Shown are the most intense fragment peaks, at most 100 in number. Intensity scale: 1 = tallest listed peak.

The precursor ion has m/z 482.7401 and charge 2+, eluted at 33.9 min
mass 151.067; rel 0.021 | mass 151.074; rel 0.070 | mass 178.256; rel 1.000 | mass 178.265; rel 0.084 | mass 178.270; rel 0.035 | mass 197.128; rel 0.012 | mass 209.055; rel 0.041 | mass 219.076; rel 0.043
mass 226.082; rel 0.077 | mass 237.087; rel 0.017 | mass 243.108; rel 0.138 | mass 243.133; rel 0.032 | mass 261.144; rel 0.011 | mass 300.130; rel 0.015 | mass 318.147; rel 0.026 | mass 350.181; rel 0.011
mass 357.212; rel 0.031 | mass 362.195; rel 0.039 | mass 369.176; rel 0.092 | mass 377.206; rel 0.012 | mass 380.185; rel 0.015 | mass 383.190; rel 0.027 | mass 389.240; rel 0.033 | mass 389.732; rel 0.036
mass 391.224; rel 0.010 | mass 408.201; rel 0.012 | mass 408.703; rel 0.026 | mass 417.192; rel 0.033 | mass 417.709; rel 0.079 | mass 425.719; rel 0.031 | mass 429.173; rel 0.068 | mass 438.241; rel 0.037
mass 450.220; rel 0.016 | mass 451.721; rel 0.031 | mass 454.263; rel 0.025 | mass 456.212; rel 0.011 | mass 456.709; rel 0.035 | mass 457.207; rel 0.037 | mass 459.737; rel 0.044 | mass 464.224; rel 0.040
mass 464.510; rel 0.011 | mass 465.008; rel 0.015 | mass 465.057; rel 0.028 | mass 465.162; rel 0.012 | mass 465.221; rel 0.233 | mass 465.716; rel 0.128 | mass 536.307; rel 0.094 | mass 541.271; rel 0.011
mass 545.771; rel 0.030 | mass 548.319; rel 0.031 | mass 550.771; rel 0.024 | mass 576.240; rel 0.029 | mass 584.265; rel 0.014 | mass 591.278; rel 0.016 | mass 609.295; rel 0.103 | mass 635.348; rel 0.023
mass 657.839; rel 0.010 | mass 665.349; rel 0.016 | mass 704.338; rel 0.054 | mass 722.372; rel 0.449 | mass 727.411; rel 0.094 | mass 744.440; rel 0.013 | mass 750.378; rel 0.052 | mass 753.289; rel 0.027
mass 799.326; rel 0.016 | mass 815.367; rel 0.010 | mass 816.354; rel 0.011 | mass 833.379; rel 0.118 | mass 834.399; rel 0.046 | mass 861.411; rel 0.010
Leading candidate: NQGEFKEL (99%)
PTMs: none
Formula: C42H65N11O15
Precursor mass error: -0.5 ppm
Share of listed intensity explained: 29%
Bonds covered: 7 of 7
Source protein: Protein S100-A9 (S100A9, P06702)
Location: 33-40
Protein's organism: Homo sapiens
Precursor neutral mass: 963.466 Da
Fragment annotation: y2 = 261.144; y3 = 389.240; y4 = 536.307; y5 = 665.349; y6 = 722.372; y7(2+) = 425.719; b2 = 243.108; b3 = 300.130; b4 = 429.173; b5 = 576.240; b6 = 704.338; b7 = 833.379; b7(2+) = 417.192; y2-H2O = 243.133; b2-NH3 = 226.082; b7-H2O = 815.367; b7-NH3 = 816.354

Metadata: Origin (species): Homo sapiens. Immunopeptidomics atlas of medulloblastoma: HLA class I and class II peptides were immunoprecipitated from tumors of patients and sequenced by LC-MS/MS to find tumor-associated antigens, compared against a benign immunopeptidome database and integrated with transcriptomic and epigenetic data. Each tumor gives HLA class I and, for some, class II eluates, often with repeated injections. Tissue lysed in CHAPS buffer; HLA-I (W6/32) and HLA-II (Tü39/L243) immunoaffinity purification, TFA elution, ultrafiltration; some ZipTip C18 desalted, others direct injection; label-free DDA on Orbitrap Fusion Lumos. Experimental condition: material: brain tumor tissue; clinical group: medulloblastoma; extract: HLA class I immunoprecipitation (W6/32). No protease was added before measurement. The mass spectrometer used was Orbitrap Fusion Lumos, with CID as the fragmentation method.